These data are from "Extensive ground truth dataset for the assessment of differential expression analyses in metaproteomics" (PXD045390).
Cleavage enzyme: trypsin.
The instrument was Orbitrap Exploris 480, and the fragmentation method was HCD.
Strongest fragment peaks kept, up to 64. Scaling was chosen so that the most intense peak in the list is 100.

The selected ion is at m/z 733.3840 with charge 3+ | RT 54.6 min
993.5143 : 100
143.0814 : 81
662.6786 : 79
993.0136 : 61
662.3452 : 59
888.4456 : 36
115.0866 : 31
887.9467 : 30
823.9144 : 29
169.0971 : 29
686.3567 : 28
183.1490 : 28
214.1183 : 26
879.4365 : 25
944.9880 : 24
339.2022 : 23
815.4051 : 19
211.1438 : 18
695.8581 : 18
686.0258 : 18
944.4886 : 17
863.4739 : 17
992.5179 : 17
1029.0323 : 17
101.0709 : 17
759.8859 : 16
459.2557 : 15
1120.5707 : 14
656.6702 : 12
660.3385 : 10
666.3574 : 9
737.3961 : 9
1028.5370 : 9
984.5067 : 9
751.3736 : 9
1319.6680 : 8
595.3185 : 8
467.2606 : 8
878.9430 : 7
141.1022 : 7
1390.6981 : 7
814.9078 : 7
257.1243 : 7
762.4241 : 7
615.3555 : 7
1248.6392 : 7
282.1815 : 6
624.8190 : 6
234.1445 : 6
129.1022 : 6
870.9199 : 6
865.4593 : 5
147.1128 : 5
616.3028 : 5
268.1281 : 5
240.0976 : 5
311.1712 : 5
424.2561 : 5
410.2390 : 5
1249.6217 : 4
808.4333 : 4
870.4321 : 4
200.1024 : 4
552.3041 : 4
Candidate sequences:
#1 AAAPLQQQAAQQETFRPQSK (very high)
Mods: none
Precursor error: +2.8 ppm
Explained intensity: 95%
Cleavages seen: 17 of 19
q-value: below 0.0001
Order not shown by the fragments: P17-Q18
What each peak is: 147.1128: y1, 234.1445: y2, 459.2557: y4, 615.3555: y5, 762.4241: y6, 863.4739: y7, 992.5179: y8, 1120.5707: y9, 1248.6392: y10, 624.8190: y10++, 1319.6680: y11, 660.3385: y11++, 1390.6981: y12, 695.8581: y12++, 759.8859: y13++, 823.9144: y14++, 887.9467: y15++, 944.4886: y16++, 993.0136: y17++, 662.3452: y17+++, 1028.5370: y18++, 686.0258: y18+++, 143.0814: b2, 214.1183: b3, 311.1712: b4, 424.2561: b5, 808.4333: b8, 129.1022: y1-H2O, 616.3028: y10-NH3++, 751.3736: y13-NH3++, 814.9078: y14-H2O++, 815.4051: y14-NH3++, 878.9430: y15-H2O++, 879.4365: y15-NH3++, 984.5067: y17-NH3++, 115.0866: a2, 141.1022: int(AP-CO), 169.0971: int(AP), 183.1490: int(PL-CO), 200.1024: int(QA), 211.1438: int(PL), 257.1243: int(QQ), 282.1815: int(APL), 339.2022: int(PLQ), 410.2390: int(APLQ), 467.2606: int(PLQQ), 595.3185: int(PLQQQ), 666.3574: int(PLQQQA), 101.0709: immonium Q, 662.6786: y17+++ isotope, 686.3567: y18+++ isotope, 888.4456: y15++ isotope, 944.9880: y16++ isotope, 993.5143: y17++ isotope, 1029.0323: y18++ isotope